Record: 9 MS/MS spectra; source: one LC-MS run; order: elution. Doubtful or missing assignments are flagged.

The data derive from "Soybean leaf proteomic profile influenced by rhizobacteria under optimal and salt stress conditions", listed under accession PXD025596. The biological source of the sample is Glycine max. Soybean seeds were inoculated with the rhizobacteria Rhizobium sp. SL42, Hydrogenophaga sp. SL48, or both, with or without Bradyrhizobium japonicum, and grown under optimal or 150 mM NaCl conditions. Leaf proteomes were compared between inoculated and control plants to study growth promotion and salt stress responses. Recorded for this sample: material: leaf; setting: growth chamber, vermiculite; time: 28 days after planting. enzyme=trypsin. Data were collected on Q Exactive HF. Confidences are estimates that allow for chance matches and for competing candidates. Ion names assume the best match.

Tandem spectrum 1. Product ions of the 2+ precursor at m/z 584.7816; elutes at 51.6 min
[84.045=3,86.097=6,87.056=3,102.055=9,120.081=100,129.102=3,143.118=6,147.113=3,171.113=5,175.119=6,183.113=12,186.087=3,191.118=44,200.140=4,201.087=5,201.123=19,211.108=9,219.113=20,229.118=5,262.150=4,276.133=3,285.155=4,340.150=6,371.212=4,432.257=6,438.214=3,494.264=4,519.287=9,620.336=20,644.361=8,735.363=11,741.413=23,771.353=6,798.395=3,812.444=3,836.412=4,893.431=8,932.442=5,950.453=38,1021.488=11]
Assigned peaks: 86.097 is L/I immonium, 120.081 is F immonium, 143.118 is int(GL-CO), 171.113 is int(GL), 175.119 is y1, 183.113 is int(LS-H2O), 186.087 is int(AGG), 191.118 is a2, 201.123 is int(LS), 219.113 is b2, 262.150 is y2, 276.133 is b3, 432.257 is y4, 438.214 is y9-H2O^2, 519.287 is y5, 620.336 is y6, 735.363 is y7, 836.412 is y8, 893.431 is y9, 932.442 is y10-H2O, 950.453 is y10, 1021.488 is y11
Leading candidate: FAGGTDTSGLSR (prob. 99%)
Chemical formula: C48H77N15O19 | Calculated mass: 1167.5520 Da | Precursor error: -2.9 ppm | Explained intensity: 77% | Bonds covered: 10 of 11

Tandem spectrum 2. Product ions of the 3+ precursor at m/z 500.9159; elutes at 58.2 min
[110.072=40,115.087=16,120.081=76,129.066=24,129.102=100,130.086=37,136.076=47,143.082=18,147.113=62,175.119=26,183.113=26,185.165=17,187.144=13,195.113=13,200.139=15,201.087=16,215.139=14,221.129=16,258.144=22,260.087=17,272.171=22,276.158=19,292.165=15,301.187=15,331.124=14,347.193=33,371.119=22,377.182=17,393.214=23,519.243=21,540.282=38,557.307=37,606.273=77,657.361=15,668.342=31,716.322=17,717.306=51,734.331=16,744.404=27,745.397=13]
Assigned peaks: 120.081 is F immonium, 129.102 is y1-H2O, 130.086 is y1-NH3, 136.076 is Y immonium, 147.113 is y1, 201.087 is int(AE), 258.144 is y2-H2O, 260.087 is int(SGD), 276.158 is y2, 292.165 is b2, 331.124 is int(SGDA), 347.193 is y3, 377.182 is int(TFQ), 393.214 is b3, 519.243 is y5, 540.282 is b4, 606.273 is y6, 668.342 is b5, 716.322 is y7-H2O, 717.306 is y7-NH3, 734.331 is y7
Leading candidate: KYTFQVQSGDAEK (prob. 99%)
Chemical formula: C66H101N17O23 | Calculated mass: 1499.7256 Da | Precursor error: +0.2 ppm | Explained intensity: 66% | Bonds covered: 10 of 12

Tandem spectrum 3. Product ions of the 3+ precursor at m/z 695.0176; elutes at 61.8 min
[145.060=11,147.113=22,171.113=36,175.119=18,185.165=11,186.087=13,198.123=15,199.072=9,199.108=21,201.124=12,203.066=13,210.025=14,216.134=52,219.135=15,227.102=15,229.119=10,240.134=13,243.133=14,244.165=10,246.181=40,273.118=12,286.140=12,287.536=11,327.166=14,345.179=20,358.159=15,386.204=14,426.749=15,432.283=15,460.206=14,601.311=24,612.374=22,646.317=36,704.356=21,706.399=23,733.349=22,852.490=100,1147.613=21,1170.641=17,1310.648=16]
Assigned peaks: 147.113 is y1, 198.123 is b2-H2O, 199.108 is b2-NH3, 201.124 is int(DL-CO), 216.134 is b2, 229.119 is int(DL), 243.133 is int(LE), 246.181 is y2, 327.166 is b3-H2O, 345.179 is b3, 358.159 is int(EDL), 426.749 is y8^2, 432.283 is y4, 460.206 is b4, 852.490 is y8, 1147.613 is y11
Leading candidate: SKEDLEAYSAHPSHVSVVK (prob. 90%)
Chemical formula: C91H143N25O31 | Calculated mass: 2082.0382 Da | Precursor error: -3.5 ppm | Explained intensity: 50% | Bonds covered: 8 of 18

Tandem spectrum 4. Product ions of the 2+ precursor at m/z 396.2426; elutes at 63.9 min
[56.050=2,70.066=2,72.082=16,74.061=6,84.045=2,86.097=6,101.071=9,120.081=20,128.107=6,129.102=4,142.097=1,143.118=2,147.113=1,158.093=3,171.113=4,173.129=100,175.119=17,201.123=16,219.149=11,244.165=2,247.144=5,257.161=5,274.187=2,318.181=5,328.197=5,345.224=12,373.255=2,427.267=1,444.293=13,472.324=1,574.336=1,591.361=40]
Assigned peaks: 72.082 is V immonium, 74.061 is a1, 120.081 is F immonium, 143.118 is int(VA-CO), 158.093 is y1-NH3, 171.113 is int(VA), 173.129 is a2, 175.119 is y1, 201.123 is b2, 219.149 is int(VF-CO), 247.144 is int(VF), 257.161 is y2-NH3, 274.187 is y2, 318.181 is int(FVA), 328.197 is y3-NH3, 345.224 is y3, 427.267 is y4-NH3, 444.293 is y4, 574.336 is y5-NH3, 591.361 is y5
Leading candidate: TVFVAVR (prob. 99%)
Chemical formula: C37H62N10O9 | Calculated mass: 790.4701 Da | Precursor error: +0.7 ppm | Explained intensity: 88% | Bonds covered: 5 of 6

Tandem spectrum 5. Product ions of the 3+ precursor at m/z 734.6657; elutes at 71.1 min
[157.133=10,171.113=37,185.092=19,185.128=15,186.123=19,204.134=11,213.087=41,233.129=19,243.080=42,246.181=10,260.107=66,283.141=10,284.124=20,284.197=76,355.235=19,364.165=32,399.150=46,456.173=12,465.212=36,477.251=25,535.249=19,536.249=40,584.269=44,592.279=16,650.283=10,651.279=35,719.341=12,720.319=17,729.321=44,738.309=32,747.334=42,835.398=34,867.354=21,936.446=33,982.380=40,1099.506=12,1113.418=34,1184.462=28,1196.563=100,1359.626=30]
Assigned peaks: 243.080 is b2-NH3, 246.181 is y2, 260.107 is b2, 284.124 is int(PDA), 399.150 is int(PDAD), 456.173 is int(PDADG), 477.251 is y4, 584.269 is int(PDADGK), 592.279 is y5, 835.398 is y8, 936.446 is y9, 1099.506 is y10, 1196.563 is y11, 1359.626 is y12
Leading candidate: MQPDADGKYPYTGSVDC(+57.02)AVK (prob. 90%)
Chemical formula: C94H144N24O33S2 | Calculated mass: 2200.9769 Da | Precursor error: -0.7 ppm | Explained intensity: 41% | Bonds covered: 9 of 19
Probably mixed in: GILAMDESNATC(+57.02)GK, 2+, precursor 733.83. Ions: 171.113 is b2, 204.134 is y2, 284.197 is b3, 355.235 is b4, 364.165 is y3, 465.212 is y4, 536.249 is y5

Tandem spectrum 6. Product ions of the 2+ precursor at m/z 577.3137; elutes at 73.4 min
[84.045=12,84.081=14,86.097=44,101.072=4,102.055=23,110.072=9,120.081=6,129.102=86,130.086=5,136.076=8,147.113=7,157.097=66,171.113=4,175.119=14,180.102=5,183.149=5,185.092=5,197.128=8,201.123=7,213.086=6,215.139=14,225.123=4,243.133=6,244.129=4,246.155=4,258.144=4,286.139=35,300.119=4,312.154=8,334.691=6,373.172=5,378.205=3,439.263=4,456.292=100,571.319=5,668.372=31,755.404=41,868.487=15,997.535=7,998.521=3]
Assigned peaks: 84.045 is E-H2O immonium, 86.097 is L/I immonium, 102.055 is E immonium, 129.102 is a2, 157.097 is b2, 175.119 is y1, 185.092 is int(SP), 201.123 is int(IS), 213.086 is int(PD), 215.139 is int(EI-CO), 225.123 is int(EI-H2O), 243.133 is int(EI), 246.155 is y2, 258.144 is a3, 286.139 is b3, 300.119 is int(SPD), 334.691 is y6^2, 378.205 is y7^2, 439.263 is y4-NH3, 456.292 is y4, 571.319 is y5, 668.372 is y6, 755.404 is y7, 868.487 is y8, 997.535 is y9
Leading candidate: GVEISPDPIAR (prob. 99%)
Chemical formula: C50H84N14O17 | Calculated mass: 1152.6139 Da | Precursor error: -0.9 ppm | Explained intensity: 85% | Bonds covered: 8 of 10

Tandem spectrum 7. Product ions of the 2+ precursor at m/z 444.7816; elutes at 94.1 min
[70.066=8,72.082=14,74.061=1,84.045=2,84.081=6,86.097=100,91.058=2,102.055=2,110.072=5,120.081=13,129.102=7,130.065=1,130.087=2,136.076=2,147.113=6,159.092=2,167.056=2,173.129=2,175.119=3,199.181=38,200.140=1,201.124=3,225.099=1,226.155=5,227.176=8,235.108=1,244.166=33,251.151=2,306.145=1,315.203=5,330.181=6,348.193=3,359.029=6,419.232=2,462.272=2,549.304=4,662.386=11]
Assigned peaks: 70.066 is P immonium, 84.081 is K-NH3 immonium, 86.097 is L/I immonium, 120.081 is F immonium, 129.102 is y1-H2O, 130.087 is y1-NH3, 147.113 is y1, 173.129 is int(LS-CO), 199.181 is a2, 201.124 is int(LS), 226.155 is y2-H2O, 227.176 is b2, 235.108 is int(SF), 244.166 is y2, 306.145 is int(SFA), 315.203 is y3, 330.181 is int(LSF-H2O), 348.193 is int(LSF), 419.232 is int(LSFA), 462.272 is y4, 549.304 is y5, 662.386 is y6
Leading candidate: LILSFAPK (prob. 99%)
Chemical formula: C44H73N9O10 | Calculated mass: 887.5480 Da | Precursor error: +0.7 ppm | Explained intensity: 85% | Bonds covered: 6 of 7

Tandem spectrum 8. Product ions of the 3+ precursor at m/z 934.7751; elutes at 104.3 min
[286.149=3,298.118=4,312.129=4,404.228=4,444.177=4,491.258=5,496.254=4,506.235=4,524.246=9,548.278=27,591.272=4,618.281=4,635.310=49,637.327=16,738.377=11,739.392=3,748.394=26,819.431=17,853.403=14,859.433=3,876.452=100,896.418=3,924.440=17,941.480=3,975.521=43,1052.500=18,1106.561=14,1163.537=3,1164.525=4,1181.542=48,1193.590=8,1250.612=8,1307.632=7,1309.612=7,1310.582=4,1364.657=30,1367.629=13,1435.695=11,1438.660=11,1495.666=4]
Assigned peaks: 286.149 is y2-NH3, 404.228 is y3, 491.258 is y4, 496.254 is a5, 506.235 is b5-H2O, 524.246 is b5, 548.278 is y5, 591.272 is b11^2, 618.281 is y6-NH3, 635.310 is y6, 637.327 is b6, 738.377 is b7, 748.394 is y7, 819.431 is y8, 853.403 is b8, 859.433 is y9-NH3, 876.452 is y9, 924.440 is b9, 975.521 is y10, 1052.500 is b10, 1106.561 is y11, 1163.537 is b11-H2O, 1164.525 is b11-NH3, 1181.542 is b11, 1193.590 is y12, 1250.612 is y13, 1307.632 is y14, 1364.657 is y15, 1367.629 is b12, 1435.695 is y16, 1438.660 is b13, 1495.666 is b14
Leading candidate: DAVTHLTDAQEWAGGGSMVGALSGSTQR (prob. 50%) / DAVTHLTDAQEWAGGGSMVGAISGSTQR (prob. 50%)
The sequence fits with Ile and with Leu.

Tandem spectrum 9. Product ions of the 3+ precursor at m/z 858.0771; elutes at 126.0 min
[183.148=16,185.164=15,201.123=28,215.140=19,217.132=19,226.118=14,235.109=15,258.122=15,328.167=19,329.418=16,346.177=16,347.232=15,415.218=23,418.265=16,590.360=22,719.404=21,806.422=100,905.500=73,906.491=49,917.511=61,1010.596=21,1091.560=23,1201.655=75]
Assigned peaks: 201.123 is y4-NH3^2, 215.140 is int(TI), 258.122 is b2-H2O, 328.167 is int(PFT-H2O), 346.177 is int(PFT), 347.232 is y3, 418.265 is y4, 590.360 is y6, 719.404 is y7, 806.422 is y8, 905.500 is y9, 1091.560 is y10
Leading candidate: QFPFTIGSDSNSEAWVSEATASLK (prob. 90%)
Chemical formula: C114H170N28O40 | Calculated mass: 2571.2129 Da | Precursor error: -1.3 ppm | Explained intensity: 53% | Bonds covered: 7 of 23